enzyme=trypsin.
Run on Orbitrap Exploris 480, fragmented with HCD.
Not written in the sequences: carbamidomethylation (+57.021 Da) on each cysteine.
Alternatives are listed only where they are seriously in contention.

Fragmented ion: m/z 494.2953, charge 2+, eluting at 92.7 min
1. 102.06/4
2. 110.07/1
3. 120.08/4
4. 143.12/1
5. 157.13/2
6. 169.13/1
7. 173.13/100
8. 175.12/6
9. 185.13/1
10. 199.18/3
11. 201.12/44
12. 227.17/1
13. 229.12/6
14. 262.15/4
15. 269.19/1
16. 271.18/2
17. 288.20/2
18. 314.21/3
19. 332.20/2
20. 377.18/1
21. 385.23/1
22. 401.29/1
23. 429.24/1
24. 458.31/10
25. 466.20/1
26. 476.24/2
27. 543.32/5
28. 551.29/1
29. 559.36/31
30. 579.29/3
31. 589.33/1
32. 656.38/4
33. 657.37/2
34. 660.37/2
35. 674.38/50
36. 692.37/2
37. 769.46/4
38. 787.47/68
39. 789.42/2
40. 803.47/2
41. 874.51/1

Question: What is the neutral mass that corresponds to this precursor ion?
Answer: 986.576 Da = 2 × (m/z − 1.00728).

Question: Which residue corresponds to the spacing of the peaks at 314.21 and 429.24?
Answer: The two peaks differ by 115.03; this matches aspartate (D), residue mass 115.03.

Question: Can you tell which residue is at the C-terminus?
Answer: Arginine, written R.

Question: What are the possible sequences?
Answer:
1. SLLDTGLIR, 99%

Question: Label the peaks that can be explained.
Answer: a2+ 173.13, y7+ 787.47, y6+ 674.38, b2+ 201.12, y5+ 559.36, y4+ 458.31, LD internal 229.12, y1+ 175.12, y6-H2O+ 656.38, y7-H2O+ 769.46, LL-CO internal 199.18, b3+ 314.21, y2+ 288.20, y2-NH3+ 271.18, y3+ 401.29, y7-H2O++ 385.23, b4+ 429.24, LL internal 227.17

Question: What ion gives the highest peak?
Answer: You are looking at a2+ at m/z 173.13, which corresponds to the first 2 residues (SL), charge 1+, minus CO.

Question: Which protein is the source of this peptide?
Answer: Aldo-keto reductase (RL0474, Q1MM35, Rhizobium johnstonii), residues 155 to 163 (not unique: other genes encoding it, 4).